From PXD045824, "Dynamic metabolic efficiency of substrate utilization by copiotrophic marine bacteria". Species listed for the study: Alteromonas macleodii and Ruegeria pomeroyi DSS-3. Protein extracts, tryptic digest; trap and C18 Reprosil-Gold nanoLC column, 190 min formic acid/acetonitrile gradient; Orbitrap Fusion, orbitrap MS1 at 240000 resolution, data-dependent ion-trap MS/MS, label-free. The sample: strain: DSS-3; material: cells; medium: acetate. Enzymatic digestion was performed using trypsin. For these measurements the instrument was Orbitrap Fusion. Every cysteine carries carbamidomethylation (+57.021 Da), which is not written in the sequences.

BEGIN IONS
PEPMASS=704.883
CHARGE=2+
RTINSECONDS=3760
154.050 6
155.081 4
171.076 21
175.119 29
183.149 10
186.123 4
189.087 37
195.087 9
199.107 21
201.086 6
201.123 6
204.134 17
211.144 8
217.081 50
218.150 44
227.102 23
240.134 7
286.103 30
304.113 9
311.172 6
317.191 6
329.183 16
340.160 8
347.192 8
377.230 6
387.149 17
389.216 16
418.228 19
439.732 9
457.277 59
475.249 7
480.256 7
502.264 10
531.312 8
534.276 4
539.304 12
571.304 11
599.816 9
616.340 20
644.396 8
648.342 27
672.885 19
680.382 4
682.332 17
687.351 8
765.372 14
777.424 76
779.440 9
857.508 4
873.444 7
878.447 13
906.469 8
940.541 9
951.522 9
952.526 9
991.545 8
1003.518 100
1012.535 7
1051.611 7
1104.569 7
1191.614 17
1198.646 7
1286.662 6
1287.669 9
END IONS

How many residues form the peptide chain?
13 amino acid residues.

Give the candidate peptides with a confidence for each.
LPGHM[+15.9949]NVLLAEAK
Est. probability: 99%
Other possibilities: none close

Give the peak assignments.
  218.150 y2
  648.342 y12 2+
  616.340 y12-CH4SO 2+
  418.228 y4
  672.885 prec-CH4SO 2+
  1191.614 b11
  329.183 y3-H2O
  765.372 b7
  878.447 b8
  539.304 y10-CH4SO 2+
  571.304 y10 2+
  183.149 a2
  439.732 b8 2+
  599.816 y11 2+
  940.541 y9-CH4SO
  347.192 y3
  531.312 y5
  211.144 b2
  644.396 y6
  991.545 b9
  201.123 y2-NH3
  857.508 y8
Probably co-isolated: SESTPEPSLYAAR, charge 2, m/z 704.34; its peaks: y1 175.119, b2 217.081, b3 304.113, y3 317.191, y4 480.256, y7 777.424, y8 906.469, y9 1003.518, y10 1104.569